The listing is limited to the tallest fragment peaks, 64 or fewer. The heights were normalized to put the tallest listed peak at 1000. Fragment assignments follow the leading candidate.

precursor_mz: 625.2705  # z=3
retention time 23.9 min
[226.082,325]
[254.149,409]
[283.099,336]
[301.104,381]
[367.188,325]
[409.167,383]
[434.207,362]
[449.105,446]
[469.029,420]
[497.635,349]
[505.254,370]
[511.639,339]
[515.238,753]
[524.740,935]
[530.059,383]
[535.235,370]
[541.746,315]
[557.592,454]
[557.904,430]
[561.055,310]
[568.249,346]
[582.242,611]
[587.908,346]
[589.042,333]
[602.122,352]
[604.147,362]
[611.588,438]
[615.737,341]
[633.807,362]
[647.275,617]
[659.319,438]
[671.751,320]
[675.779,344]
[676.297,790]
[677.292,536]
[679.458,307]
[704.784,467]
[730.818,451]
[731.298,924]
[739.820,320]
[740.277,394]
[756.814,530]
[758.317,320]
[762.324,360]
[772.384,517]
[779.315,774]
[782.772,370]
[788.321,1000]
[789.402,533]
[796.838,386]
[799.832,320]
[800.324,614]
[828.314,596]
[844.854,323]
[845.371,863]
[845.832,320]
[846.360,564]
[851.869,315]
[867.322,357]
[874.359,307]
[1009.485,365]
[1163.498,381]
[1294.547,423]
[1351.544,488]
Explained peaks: 789.40: y6; 647.28: y10^2; 739.82: y12^2 +QG; 796.84: y13^2 +N; 799.83: b14^2; 515.24: y8-H2O^2; 730.82: y12-H2O^2; 731.30: y12-NH3^2; 788.32: y13-NH3^2; 254.15: a3
Candidates:
  D(-h2o)AINQGMDEELERDEK, 40%

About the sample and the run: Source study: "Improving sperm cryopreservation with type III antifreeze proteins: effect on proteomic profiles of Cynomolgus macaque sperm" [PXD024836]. The sample: organism: Macaca fascicularis; material: sperm. Protease used: trypsin. The instrument used was timsTOF Pro.